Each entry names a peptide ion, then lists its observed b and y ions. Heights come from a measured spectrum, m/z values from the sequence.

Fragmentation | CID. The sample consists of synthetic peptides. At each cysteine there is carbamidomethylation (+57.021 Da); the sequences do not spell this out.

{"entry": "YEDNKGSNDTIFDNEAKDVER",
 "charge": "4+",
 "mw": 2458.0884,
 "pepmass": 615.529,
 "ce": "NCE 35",
 "ions": [[202.119,2,"y3++"],[293.113,7,"b2+"],[359.198,2,"y6++"],[403.230,3,"y3+"],[408.140,2,"b3+"],[445.889,1,"y11+++"],[480.741,14,"y8++"],[512.204,4,"b9++"],[518.257,3,"y4+"],[538.254,2,"y9++"],[562.728,7,"b10++"],[603.947,2,"y16+++"],[646.352,2,"y5+"],[646.645,2,"y17+++"],[668.331,17,"y11++"],[684.659,10,"y18+++"],[717.389,22,"y6+"],[718.854,10,"y12++"],[723.001,100,"y19+++"],[750.318,1,"b13++"],[766.016,21,"y20+++"],[776.368,4,"y13++"],[833.389,2,"y14++"],[905.416,4,"y16++"],[1124.449,1,"b10+"]]}

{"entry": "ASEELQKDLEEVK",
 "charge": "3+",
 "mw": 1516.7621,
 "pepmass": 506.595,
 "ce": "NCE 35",
 "ions": [[159.076,5,"b2+"],[246.181,8,"y2+"],[375.224,2,"y3+"],[417.162,2,"b4+"],[430.740,7,"y7++"],[451.217,8,"b8++"],[494.769,14,"y8++"],[530.246,2,"b5+"],[551.311,9,"y9++"],[572.280,2,"b10++"],[615.832,16,"y10++"],[617.350,8,"y5+"],[636.801,6,"b11++"],[658.304,3,"b6+"],[680.354,100,"y11++"],[686.336,1,"b12++"],[723.870,43,"y12++"],[732.377,5,"y6+"],[901.426,3,"b8+"]]}

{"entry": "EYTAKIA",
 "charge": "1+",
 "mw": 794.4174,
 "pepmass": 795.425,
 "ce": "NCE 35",
 "ions": [[331.234,6,"y3+"],[394.161,4,"b3+"],[402.271,4,"y4+"],[465.198,16,"b4+"],[503.319,1,"y5+"],[593.293,20,"b5+"],[666.382,5,"y6+"],[706.377,100,"b6+"]]}

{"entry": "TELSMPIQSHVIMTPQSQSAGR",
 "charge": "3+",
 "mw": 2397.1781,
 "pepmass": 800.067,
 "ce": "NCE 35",
 "ions": [[231.098,2,"b2+"],[344.182,4,"b3+"],[390.210,2,"y4+"],[415.709,6,"y8++"],[431.214,5,"b4+"],[466.233,3,"y9++"],[562.254,5,"b5+"],[605.300,3,"y6+"],[612.308,2,"b11++"],[668.850,4,"b12++"],[706.359,2,"y13++"],[733.359,2,"y7+"],[734.370,4,"b13++"],[749.875,3,"y14++"],[784.894,7,"b14++"],[813.904,3,"y15++"],[830.411,20,"y8+"],[870.446,1,"y16++"],[897.450,1,"b16++"],[918.973,100,"y17++"],[931.459,8,"y9+"],[984.493,23,"y18++"],[1028.009,54,"y19++"],[1062.500,8,"y10+"],[1084.551,66,"y20++"],[1175.584,2,"y11+"],[1336.693,1,"b12+"],[1467.733,1,"b13+"],[1568.781,2,"b14+"]]}

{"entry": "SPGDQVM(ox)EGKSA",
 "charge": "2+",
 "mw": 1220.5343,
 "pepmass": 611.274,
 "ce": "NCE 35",
 "ions": [[177.087,2,"y2+"],[185.092,2,"b2+"],[242.114,2,"b3+"],[305.182,7,"y3+"],[357.140,26,"b4+"],[362.203,15,"y4+"],[433.208,2,"y8++"],[485.199,12,"b5+"],[491.246,25,"y5+"],[519.232,11,"y10++"],[523.235,23,"b10++"],[566.751,100,"b11++"],[567.758,42,"y11++"],[584.267,36,"b6+"],[638.281,40,"y6+"],[731.303,23,"b7+"],[737.350,26,"y7+"],[860.345,24,"b8+"],[865.408,19,"y8+"],[917.367,36,"b9+"],[980.435,7,"y9+"],[1037.457,27,"y10+"],[1045.462,27,"b10+"]]}

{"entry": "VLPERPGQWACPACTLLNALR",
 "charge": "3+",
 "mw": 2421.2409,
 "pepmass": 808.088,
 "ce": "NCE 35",
 "ions": [[473.283,6,"y4+"],[564.813,20,"y10++"],[567.806,4,"b10++"],[586.367,6,"y5+"],[595.356,4,"b5+"],[644.829,12,"y11++"],[647.822,10,"b11++"],[699.451,6,"y6+"],[731.867,18,"b13++"],[773.387,4,"y13++"],[800.499,8,"y7+"],[862.406,4,"b15++"],[877.489,2,"b8+"],[914.453,10,"y16++"],[918.948,6,"b16++"],[960.530,6,"y8+"],[975.490,6,"b17++"],[992.504,4,"y17++"],[1032.511,4,"b18++"],[1068.030,4,"b19++"],[1105.552,100,"y19++"],[1124.572,4,"b20++"],[1128.619,20,"y10+"],[1134.605,6,"b10+"],[1288.650,4,"y11+"],[1294.636,6,"b11+"]]}

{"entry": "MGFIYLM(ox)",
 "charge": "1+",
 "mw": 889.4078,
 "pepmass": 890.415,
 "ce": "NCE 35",
 "ions": [[279.137,3,"y2+"],[336.138,4,"b3+"],[442.201,30,"y3+"],[449.222,4,"b4+"],[555.285,10,"y4+"],[612.285,41,"b5+"],[702.353,5,"y5+"],[725.369,100,"b6+"],[759.375,4,"y6+"]]}